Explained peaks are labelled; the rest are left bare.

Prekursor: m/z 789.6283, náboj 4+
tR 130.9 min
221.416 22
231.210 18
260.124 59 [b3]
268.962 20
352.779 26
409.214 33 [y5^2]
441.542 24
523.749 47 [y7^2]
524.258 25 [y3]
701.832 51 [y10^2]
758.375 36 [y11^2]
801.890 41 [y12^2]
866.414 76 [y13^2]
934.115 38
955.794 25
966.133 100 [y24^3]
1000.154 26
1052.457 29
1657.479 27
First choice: SATPGDTRFYAGSLESILQDNDRHYWR
Match confidence: good
Elemental formula: C138H203N41O45; Calculated mass: 3154.4857 Da; Mass error: -0.5 ppm; Cleavages seen: 8 of 26; Measured neutral mass: 3154.484 Da

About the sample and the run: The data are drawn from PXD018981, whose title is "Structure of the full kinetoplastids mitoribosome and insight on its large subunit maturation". Species in the dataset: Leishmania tarentolae and Trypanosoma cruzi cruzi. Protein cleavage by trypsin. Data acquired on Q Exactive.